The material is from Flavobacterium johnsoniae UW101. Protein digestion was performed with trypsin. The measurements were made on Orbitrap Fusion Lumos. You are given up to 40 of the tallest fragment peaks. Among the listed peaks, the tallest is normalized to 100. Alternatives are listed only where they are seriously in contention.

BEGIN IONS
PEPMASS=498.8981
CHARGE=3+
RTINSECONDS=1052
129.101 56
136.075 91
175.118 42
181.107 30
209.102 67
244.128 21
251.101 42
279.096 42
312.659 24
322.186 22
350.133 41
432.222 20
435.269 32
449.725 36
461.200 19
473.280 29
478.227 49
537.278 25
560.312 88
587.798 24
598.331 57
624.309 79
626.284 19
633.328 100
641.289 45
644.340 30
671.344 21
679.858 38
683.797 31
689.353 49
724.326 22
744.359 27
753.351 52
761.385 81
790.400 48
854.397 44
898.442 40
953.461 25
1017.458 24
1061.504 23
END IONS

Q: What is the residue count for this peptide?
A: Residues: 12.

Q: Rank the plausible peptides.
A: KDYAYTESSM[Oxidation]RK
Est. probability: 0.99

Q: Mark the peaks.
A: 136.075 = imm Y, 560.312 = y5-CH4SO, 624.309 = y5, 129.101 = y1-H2O, 753.351 = y6, 689.353 = y6-CH4SO, 478.227 = b4, 790.400 = y7-CH4SO, 641.289 = b5, 854.397 = y7, 350.133 = int DYA, 683.797 = y11^2, 473.280 = y4-CH4SO, 537.278 = y4, 953.461 = y8-CH4SO, 312.659 = y5^2, 1017.458 = y8, 724.326 = b6-H2O, 244.128 = b2, 626.284 = y10^2, 461.200 = b4-NH3
Likely interfering peptide: HAILYHQSQKDR (3+), giving 175.118 = y1, 209.102 = b2, 322.186 = b3, 435.269 = b4, 598.331 = b5, 633.328 = y5, 761.385 = y6, 898.442 = y7, 1061.504 = y8